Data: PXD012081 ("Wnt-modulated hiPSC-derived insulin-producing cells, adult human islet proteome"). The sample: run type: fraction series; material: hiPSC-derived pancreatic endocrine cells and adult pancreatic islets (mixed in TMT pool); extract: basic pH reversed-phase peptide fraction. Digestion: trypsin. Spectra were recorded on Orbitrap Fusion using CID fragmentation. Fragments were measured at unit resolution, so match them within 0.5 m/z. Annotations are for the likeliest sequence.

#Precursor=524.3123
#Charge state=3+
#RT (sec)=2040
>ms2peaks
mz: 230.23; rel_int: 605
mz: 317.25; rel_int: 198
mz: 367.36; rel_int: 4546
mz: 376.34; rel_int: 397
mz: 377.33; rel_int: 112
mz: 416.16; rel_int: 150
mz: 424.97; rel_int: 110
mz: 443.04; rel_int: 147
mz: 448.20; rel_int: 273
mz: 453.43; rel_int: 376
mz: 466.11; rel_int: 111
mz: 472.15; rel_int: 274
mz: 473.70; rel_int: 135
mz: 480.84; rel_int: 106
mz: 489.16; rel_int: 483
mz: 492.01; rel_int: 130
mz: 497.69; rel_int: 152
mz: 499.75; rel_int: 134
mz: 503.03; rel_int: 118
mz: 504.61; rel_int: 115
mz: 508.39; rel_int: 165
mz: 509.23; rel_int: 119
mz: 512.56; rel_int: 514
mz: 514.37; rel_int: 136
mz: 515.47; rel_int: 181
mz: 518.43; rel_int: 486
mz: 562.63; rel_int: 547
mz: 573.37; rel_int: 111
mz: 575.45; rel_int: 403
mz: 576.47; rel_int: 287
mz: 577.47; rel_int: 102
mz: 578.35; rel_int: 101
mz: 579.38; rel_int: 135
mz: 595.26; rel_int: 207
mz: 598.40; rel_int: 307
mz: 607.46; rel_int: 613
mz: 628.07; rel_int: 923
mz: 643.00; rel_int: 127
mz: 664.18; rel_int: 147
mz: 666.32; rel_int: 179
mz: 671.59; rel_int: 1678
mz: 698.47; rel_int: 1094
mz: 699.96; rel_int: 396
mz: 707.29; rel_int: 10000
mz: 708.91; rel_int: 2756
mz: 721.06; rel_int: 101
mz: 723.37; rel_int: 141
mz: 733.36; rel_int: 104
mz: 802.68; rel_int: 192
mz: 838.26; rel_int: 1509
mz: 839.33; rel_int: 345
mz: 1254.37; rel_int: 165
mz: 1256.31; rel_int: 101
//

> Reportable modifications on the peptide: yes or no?
Yes; a TMT 6/10/11-plex tag on the N-terminus, a TMT 6/10/11-plex tag on K7 and a TMT 6/10/11-plex tag on K8.

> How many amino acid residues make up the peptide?
Residues: 8.

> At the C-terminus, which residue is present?
K (lysine).

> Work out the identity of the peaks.
367.36 (y2++) | 376.34 (y1) | 377.33 (y1 13C) | 448.20 (b2) | 453.43 (y4++) | 489.16 (y5++) | 518.43 (prec-H2O+++) | 562.63 (y6++) | 595.26 (b3) | 598.40 (b7++) | 628.07 (y7++) | 838.26 (b6) | 839.33 (b6 13C)

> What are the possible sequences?
[+229.1629]-SMFAGDK[+229.1629]K[+229.1629] [0.99]

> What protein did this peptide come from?
ERO1-like protein beta (ERO1B, Q86YB8), residues 361 to 368.

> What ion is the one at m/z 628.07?
The identity of the m/z 628.07 peak is y7++: the last 7 residues (MFAGDKK), charge 2+.

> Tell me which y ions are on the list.
y1, y2, y4, y5, y6 and y7.